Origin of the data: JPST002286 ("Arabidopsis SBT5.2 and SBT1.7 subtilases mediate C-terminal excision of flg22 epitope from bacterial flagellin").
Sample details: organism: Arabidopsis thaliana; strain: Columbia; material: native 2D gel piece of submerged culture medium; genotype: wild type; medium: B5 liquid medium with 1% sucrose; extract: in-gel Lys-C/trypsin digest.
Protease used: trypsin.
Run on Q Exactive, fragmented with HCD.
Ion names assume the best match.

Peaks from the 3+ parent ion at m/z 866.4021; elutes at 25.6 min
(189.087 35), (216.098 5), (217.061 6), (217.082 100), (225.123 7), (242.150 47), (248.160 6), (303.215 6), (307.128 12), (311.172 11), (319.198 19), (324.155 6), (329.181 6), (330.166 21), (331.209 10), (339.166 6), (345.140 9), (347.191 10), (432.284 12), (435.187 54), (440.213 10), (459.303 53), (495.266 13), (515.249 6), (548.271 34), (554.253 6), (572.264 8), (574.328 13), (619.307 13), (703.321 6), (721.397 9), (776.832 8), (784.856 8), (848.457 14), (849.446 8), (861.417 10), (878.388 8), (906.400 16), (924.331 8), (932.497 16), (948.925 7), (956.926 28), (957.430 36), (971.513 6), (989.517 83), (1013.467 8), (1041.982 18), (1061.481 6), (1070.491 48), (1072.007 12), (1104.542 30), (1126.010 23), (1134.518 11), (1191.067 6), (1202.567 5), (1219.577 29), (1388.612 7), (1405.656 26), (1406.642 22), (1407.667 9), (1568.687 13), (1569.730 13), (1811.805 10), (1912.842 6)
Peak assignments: 303.215 (y2), 459.303 (y4), 574.328 (y5), 721.397 (y6), 932.497 (y8), 989.517 (y9), 495.266 (y9(2+)), 1104.542 (y10), 1219.577 (y11), 1405.656 (y12), 703.321 (y12(2+)), 1568.687 (y13), 784.856 (y13(2+)), 1811.805 (y16), 906.400 (y16(2+)), 1912.842 (y17), 956.926 (y17(2+)), 1013.467 (y18(2+)), 1041.982 (y19(2+)), 1070.491 (y20(2+)), 1134.518 (y21(2+)), 1191.067 (y22(2+)), 217.082 (b2), 330.166 (b3), 515.249 (b5), 572.264 (b6), 971.513 (y9-18), 1202.567 (y11-17), 1388.612 (y12-17), 1061.481 (y20-18(2+)), 1126.010 (y21-17(2+)), 440.213 (b4-18), 554.253 (b6-18), 189.087 (a2), 216.098 (internal TGG), 242.150 (internal LQ), 329.181 (internal GGIT), 345.140 (internal TGGE), 957.430 (y17(2+) M+1)
Proposed peptide: SELQGGITGGEYWDDGPNFDGVRK, 0.99
Modifications: none
Monoisotopic mass: 2596.1830 Da
Intensity explained: 71%
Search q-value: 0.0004
Order not shown by the fragments: S1-E2, G9-E11, P17-N18, G21-V22, R23-K24